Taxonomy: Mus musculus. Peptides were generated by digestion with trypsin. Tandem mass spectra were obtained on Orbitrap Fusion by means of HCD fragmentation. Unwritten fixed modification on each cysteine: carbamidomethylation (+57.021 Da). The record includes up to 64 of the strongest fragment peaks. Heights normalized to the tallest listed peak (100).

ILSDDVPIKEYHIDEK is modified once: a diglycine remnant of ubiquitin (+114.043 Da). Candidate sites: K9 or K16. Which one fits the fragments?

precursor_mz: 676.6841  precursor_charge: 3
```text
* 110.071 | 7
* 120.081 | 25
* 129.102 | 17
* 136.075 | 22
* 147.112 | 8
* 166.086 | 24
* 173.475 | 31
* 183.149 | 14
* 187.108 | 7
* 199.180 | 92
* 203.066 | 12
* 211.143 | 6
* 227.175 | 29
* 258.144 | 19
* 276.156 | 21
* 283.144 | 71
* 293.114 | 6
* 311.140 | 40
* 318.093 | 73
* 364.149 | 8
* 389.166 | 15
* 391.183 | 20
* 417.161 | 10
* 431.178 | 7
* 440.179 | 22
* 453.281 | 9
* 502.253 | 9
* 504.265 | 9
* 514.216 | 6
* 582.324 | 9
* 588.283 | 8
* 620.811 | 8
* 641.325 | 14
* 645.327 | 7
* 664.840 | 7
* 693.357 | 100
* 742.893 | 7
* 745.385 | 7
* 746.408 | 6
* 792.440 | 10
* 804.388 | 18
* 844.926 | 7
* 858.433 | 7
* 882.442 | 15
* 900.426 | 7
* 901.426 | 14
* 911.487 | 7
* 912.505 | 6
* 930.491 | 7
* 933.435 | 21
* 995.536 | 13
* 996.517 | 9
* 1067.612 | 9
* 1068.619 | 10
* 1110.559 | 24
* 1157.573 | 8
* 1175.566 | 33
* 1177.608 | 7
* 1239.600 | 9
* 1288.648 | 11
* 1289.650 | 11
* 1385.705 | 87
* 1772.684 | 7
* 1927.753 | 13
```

K9, not K16, is consistent with y2 at 276.156, y3 at 391.183 and y7 at 933.435. The location is K9: ILSDDVPIK[+114.0429]EYHIDEK.

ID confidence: almost certain
Interpreted peaks:
693.36 y10^2+
199.18 a2
1385.71 y10
318.09 internal SDD
1175.57 y8
227.18 b2
136.08 imm. Y
933.44 y7
276.16 y2
391.18 y3
258.14 y2-H2O
804.39 y6
129.10 y1-H2O
882.44 internal PIK[+114.0429]EYH
183.15 internal PI-CO
901.43 y14^2+
641.33 y5
203.07 internal SD
1289.65 y9 isotope
1288.65 y9
417.16 internal SDDV
504.27 y4
582.32 internal PIK[+114.0429]E
453.28 internal PIK[+114.0429]
147.11 y1
1157.57 y8-H2O
588.28 y8^2+
110.07 imm. H
742.89 y11^2+
745.39 internal PIK[+114.0429]EY
431.18 internal LSDD
293.11 internal EY
211.14 internal PI